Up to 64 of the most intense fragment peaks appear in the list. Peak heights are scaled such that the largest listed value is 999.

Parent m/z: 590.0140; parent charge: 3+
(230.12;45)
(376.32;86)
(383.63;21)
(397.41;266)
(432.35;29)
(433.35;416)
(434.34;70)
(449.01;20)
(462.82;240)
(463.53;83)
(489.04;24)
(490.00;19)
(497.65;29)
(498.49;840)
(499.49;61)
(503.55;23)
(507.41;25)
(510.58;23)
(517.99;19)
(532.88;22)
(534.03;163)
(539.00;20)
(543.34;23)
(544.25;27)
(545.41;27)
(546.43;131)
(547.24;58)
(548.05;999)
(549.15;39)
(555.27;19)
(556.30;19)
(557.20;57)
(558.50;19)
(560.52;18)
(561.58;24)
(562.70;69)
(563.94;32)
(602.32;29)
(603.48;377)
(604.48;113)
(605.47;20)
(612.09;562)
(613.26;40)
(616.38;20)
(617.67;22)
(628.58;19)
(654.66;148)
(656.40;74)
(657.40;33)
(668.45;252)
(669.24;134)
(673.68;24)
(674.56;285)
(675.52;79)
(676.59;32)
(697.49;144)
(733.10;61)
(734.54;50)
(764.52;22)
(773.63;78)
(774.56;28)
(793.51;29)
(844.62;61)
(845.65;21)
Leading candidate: [TMT6plex]-QNALHMAVAGLGK[TMT6plex], secure
Precursor mass error: -1.7 ppm; Bonds covered: 10 of 12; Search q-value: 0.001; Order not shown by the fragments: Q1-A3
Fragment assignments: y1 376.32 | b5++ 397.41 | y2 433.35 | y2 iso1 434.34 | b6++ 462.82 | b7++ 498.49 | b3 543.34 | y3 546.43 | y3 iso1 547.24 | b8++ 548.05 | y4 603.48 | y4 iso1 604.48 | b10++ 612.09 | b4 656.40 | b4 iso1 657.40 | b11++ 668.45 | y5 674.56 | y5 iso1 675.52 | y6 773.63 | y6 iso1 774.56 | b5 793.51 | y7 844.62 | y7 iso1 845.65

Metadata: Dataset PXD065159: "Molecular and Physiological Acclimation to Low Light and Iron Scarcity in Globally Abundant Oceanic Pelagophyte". Sample species: Pelagomonas calceolata. Sample conditions: strain: CCMP1756; material: cells; medium: Aquil synthetic seawater; mixed conditions: iron replete, deplete and resupply at high and low light, day and night, plus pooled reference; fraction: 10. Proteins were cut into peptides with trypsin. Note that the data were acquired on LTQ Orbitrap Velos with CID fragmentation. Expect fragment mass errors of up to 0.5 m/z.